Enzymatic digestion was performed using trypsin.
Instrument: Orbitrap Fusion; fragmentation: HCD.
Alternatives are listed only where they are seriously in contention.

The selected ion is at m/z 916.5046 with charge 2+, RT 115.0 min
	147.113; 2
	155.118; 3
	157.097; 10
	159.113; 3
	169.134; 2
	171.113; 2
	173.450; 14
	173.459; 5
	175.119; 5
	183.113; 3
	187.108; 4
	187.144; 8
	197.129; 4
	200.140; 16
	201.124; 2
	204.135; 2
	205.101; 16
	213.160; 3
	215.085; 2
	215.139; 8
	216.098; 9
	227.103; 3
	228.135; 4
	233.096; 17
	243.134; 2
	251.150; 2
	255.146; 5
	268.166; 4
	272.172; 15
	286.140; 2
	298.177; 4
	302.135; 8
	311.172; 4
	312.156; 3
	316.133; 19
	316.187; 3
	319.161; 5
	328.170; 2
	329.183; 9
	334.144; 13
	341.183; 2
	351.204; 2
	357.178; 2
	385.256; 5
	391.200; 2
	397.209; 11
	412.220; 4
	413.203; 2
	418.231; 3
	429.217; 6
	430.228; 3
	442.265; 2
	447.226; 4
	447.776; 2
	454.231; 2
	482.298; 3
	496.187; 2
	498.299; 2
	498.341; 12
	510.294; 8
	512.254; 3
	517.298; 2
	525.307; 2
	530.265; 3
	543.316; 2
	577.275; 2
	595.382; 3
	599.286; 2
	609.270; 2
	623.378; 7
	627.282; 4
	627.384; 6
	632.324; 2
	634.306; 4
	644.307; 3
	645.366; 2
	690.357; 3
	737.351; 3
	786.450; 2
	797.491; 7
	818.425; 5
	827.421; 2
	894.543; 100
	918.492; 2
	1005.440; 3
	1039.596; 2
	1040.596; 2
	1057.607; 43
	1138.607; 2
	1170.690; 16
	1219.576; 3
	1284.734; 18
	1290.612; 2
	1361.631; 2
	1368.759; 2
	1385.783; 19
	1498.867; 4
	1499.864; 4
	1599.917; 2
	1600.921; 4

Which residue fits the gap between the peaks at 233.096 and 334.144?
The gap amounts to 101.048; the matching residue is threonine (T) at residue mass 101.048.

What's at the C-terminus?
R (arginine).

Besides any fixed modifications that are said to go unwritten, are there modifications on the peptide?
None to report.

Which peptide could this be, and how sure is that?
1. TMTLTNLYPGIEILPR | 0.99

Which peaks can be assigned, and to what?
175.119 y1; 272.172 y2; 385.256 y3; 498.341 y4; 627.384 y5; 797.491 y7; 894.543 y8; 447.776 y8^2; 1057.607 y9; 1170.690 y10; 1284.734 y11; 1385.783 y12; 1498.867 y13; 1599.917 y14; 233.096 b2; 334.144 b3; 447.226 b4; 255.146 y2-17; 1039.596 y9-18; 1368.759 y12-17; 215.085 b2-18; 316.133 b3-18; 429.217 b4-18; 530.265 b5-18; 644.307 b6-18; 205.101 a2; 171.113 int. GI; 187.144 int. TL-28; 197.129 int. TL-18; 200.140 int. NL-28; 215.139 int. TL; 216.098 int. TN; 228.135 int. NL; 243.134 int. IE; 268.166 int. PGI; 298.177 int. TLT-18; 311.172 int. LTN-18; 316.187 int. TLT; 329.183 int. LTN; 391.200 int. NLY; 397.209 int. PGIE; 430.228 int. TLTN; 442.265 int. LTNL; 510.294 int. PGIEI; 623.378 int. PGIEIL; 1040.596 y9-18 iso1; 1499.864 y13 iso1

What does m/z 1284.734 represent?
At m/z 1284.734 the ion is y11, which denotes the last 11 residues (NLYPGIEILPR), charge 1+.

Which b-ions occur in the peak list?
b2, b3 and b4.

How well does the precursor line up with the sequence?
Error in ppm: +1.8 (calculated m/z 916.5030).